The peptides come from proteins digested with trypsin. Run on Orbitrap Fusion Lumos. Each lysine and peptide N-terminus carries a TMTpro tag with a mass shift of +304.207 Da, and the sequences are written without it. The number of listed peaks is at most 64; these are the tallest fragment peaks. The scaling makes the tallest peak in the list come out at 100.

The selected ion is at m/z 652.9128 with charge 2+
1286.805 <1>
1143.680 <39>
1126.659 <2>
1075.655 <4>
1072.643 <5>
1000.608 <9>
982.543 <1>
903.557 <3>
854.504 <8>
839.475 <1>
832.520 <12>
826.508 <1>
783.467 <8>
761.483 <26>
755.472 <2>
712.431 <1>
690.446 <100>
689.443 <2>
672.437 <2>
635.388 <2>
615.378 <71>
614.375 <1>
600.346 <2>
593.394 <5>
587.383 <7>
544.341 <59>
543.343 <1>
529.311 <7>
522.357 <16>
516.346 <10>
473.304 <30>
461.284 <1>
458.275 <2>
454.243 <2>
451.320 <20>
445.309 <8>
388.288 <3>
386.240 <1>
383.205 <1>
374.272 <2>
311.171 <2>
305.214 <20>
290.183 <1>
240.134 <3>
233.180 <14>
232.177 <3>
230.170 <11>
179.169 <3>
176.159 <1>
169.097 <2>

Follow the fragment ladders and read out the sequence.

Precursor neutral mass is 1303.811 Da (m/z 652.9128, charge state 2+).

y series read C-terminus first; origin at water plus a proton (19.018):
y1 451.320: +432.302 = K(+304.21)
y2 522.357: +71.037 = A
y3 593.394: +71.037 = A
y4 690.446: +97.052 = P
y5 761.483: +71.037 = A
y6 832.520: +71.037 = A
y7 903.557: +71.037 = A
Spacing between the final y ion and MH+: 401.26 = P with the terminal +304.21

With a proton (1.007) as the starting point, the b ladder from the N-terminus reads:
b2 473.304: +472.297 = possibly A + P, after taking off the terminal +304.21
b3 544.341: +71.037 = A
b4 615.378: +71.037 = A
b5 712.431: +97.053 = P
b6 783.467: +71.036 = A
b7 854.504: +71.037 = A
Mass difference, last b ion to MH+ minus H2O: 432.30 = K(+304.21)

Spectrum assigned to PAAAPAAK (calc. 1303.811 Da).

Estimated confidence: confident
Annotated peaks: 169.097 int. AP; 240.134 int. AAP; 305.214 intact tag; 311.171 int. AAAP; 374.272 a1; 445.309 a2; 451.320 y1; 473.304 b2; 516.346 a3; 522.357 y2; 544.341 b3; 587.383 a4; 593.394 y3; 615.378 b4; 672.437 y4-H2O; 690.446 y4; 712.431 b5; 755.472 a6; 761.483 y5; 783.467 b6; 826.508 a7; 832.520 y6; 854.504 b7; 903.557 y7